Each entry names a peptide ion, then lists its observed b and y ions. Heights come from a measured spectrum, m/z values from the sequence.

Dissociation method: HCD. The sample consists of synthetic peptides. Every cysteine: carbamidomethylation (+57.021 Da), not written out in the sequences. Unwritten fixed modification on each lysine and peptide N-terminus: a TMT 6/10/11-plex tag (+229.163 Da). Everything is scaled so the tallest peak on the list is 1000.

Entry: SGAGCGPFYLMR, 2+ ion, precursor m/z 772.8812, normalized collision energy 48
175.119 [770] = y1
306.159 [100] = y2
317.202 [230] = b1
374.224 [290] = b2
413.718 [20] = y6++
419.243 [60] = y3
445.261 [310] = b3
502.282 [230] = b4
582.307 [60] = y4
662.313 [280] = b5
719.334 [1000] = b6
816.387 [30] = b7
826.428 [40] = y6
883.449 [70] = y7
963.456 [150] = b8
1043.480 [30] = y8

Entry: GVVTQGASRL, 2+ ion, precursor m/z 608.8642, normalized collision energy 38
132.102 [60] = y1
287.192 [600] = b1
288.203 [110] = y2
375.235 [90] = y3
386.260 [750] = b2
446.272 [60] = y4
465.772 [20] = y9++
485.328 [920] = b3
503.294 [220] = y5
543.317 [1000] = b9++
586.376 [660] = b4
631.352 [170] = y6
714.435 [380] = b5
732.400 [400] = y7
771.456 [500] = b6
831.468 [400] = y8
842.493 [410] = b7
929.525 [210] = b8
930.537 [220] = y9

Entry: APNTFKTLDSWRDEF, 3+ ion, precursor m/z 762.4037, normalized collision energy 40
166.086 [100] = y1
301.207 [1000] = b1
398.260 [30] = b2
512.303 [120] = b3
559.342 [190] = b6++
566.257 [60] = y4
609.866 [110] = b7++
613.351 [110] = b4
666.408 [50] = b8++
723.922 [360] = b9++
752.336 [50] = y5
760.419 [60] = b5
763.396 [50] = y10++
767.438 [110] = b10++
836.930 [30] = y11++
839.368 [700] = y6
860.477 [30] = b11++
887.454 [40] = y12++
944.476 [30] = y13++
954.395 [70] = y7
993.002 [230] = y14++
1067.479 [60] = y8
1168.527 [110] = y9

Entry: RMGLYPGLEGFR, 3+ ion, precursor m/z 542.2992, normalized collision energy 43
175.119 [1000] = y1
193.639 [211] = b1++
259.160 [18] = b2++
287.670 [421] = b3++
322.187 [53] = y2
344.212 [193] = b4++
379.209 [737] = y3
386.271 [105] = b1
388.208 [193] = y7++
425.744 [228] = b5++
474.270 [105] = b6++
502.781 [509] = b7++
508.251 [281] = y4
517.312 [35] = b2
559.323 [175] = b8++
574.333 [140] = b3
621.336 [175] = y5
623.844 [123] = b9++
652.355 [70] = b10++
678.357 [684] = y6
687.417 [228] = b4
725.889 [18] = b11++
775.410 [649] = y7
850.481 [70] = b5
938.473 [35] = y8
1004.555 [88] = b7
1108.579 [18] = y10
1239.619 [18] = y11

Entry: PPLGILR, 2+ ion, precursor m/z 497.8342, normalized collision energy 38
175.119 [1000] = y1
288.203 [60] = y2
327.223 [40] = b1
334.726 [20] = y6++
401.287 [10] = y3
458.309 [60] = y4
537.360 [100] = b3
571.393 [40] = y5
594.381 [740] = b4
668.445 [430] = y6
707.465 [710] = b5
820.549 [300] = b6

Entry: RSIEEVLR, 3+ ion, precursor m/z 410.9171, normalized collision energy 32
175.119 [760] = y1
193.639 [190] = b1++
194.139 [30] = y3++
237.155 [140] = b2++
288.203 [260] = y2
293.697 [40] = b3++
358.219 [220] = b4++
387.271 [400] = y3
422.740 [1000] = b5++
423.240 [340] = y7++
472.274 [640] = b6++
516.314 [600] = y4
528.816 [350] = b7++
645.357 [410] = y5
758.441 [100] = y6
844.473 [160] = b5
845.473 [150] = y7
943.541 [100] = b6

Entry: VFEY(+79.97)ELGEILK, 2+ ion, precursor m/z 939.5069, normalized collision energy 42
329.239 [950] = b1
376.276 [1000] = y1
476.307 [360] = b2
489.360 [530] = y2
602.444 [240] = y3
605.350 [480] = b3
731.486 [60] = y4
788.508 [250] = y5
848.379 [170] = b4
901.592 [120] = y6
977.422 [270] = b5
1030.635 [40] = y7
1090.506 [100] = b6
1147.527 [80] = b7
1276.570 [170] = b8

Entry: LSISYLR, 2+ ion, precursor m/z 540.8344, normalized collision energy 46
175.119 [1000] = y1
288.203 [100] = y2
343.254 [310] = b1
430.286 [620] = b2
451.266 [50] = y3
538.298 [80] = y4
543.370 [400] = b3
630.402 [690] = b4
651.382 [50] = y5
738.414 [140] = y6
793.466 [70] = b5

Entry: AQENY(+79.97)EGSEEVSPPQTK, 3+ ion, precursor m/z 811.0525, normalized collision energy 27
351.721 [90] = y4++
376.276 [50] = y1
400.247 [1000] = y5++
443.763 [160] = y6++
477.323 [30] = y2
672.351 [30] = b4
702.435 [150] = y4
799.488 [430] = y5
886.520 [190] = y6
915.381 [40] = b5
1044.424 [80] = b6
1101.445 [60] = b7
1188.477 [40] = b8
1317.520 [50] = b9
1446.562 [60] = b10
1545.631 [50] = b11
1632.663 [50] = b12

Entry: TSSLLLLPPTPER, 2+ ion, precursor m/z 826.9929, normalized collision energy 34
175.119 [250] = y1
331.218 [190] = b1
401.214 [100] = y3
418.250 [90] = b2
505.282 [170] = b3
599.315 [60] = y5
618.366 [300] = b4
696.367 [1000] = y6
731.450 [520] = b5
809.452 [240] = y7
844.534 [750] = b6
922.536 [160] = y8
957.618 [600] = b7
1035.620 [130] = y9
1148.704 [40] = y10
1235.736 [40] = y11
1322.768 [70] = y12
1478.867 [10] = b12